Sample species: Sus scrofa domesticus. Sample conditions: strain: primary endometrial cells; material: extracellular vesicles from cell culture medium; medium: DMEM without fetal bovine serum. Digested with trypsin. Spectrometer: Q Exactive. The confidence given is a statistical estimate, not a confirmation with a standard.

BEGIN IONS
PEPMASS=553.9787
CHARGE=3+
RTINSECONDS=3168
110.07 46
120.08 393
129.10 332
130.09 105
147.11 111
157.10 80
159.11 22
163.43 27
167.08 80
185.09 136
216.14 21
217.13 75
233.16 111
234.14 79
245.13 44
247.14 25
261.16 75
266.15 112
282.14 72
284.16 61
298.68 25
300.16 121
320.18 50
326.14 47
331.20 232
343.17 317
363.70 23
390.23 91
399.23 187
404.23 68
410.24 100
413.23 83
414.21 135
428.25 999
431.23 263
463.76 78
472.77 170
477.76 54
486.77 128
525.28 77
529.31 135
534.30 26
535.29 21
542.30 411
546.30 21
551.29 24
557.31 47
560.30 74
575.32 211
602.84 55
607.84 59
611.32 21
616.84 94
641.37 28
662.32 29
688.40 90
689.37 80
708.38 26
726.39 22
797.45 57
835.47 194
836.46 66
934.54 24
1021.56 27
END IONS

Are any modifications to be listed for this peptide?
No.

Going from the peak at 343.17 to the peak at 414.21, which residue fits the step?
The gap comes to 71.04. The residue that fits is alanine (A), residue mass 71.04.

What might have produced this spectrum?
{"RADAKPSVFIFPPSK": "99%"}

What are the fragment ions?
147.11 y1 +K | 234.14 y2 +S | 331.20 y3 +P | 428.25 y4 +P | 575.32 y5 +F | 688.40 y6 +I | 835.47 y7 +F | 934.54 y8 +V | 1021.56 y9 +S | 343.17 b3 +RAD | 414.21 b4 +A | 542.30 b5 +K | 320.18 b6++ +P | 726.39 b7 +S | 363.70 b7++ | 413.23 b8++ +V | 486.77 b9++ +F | 616.84 b11++ +IF | 129.10 y1-H2O | 130.09 y1-NH3 | 216.14 y2-H2O | 157.10 y3-H2O++ | 410.24 y4-H2O | 557.31 y5-H2O | 326.14 b3-NH3 | 525.28 b5-NH3 | 708.38 b7-H2O | 404.23 b8-H2O++ | 477.76 b9-H2O++ | 534.30 b10-H2O++ | 607.84 b11-H2O++ | 167.08 int. PS-H2O | 185.09 int. PS | 217.13 int. FP-CO | 233.16 int. FI-CO | 245.13 int. FP | 247.14 int. VF | 261.16 int. FI | 266.15 int. PSV-H2O | 282.14 int. PPS | 284.16 int. PSV | 120.08 imm F

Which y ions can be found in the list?
y1, y2, y3, y4, y5, y6, y7, y8 and y9.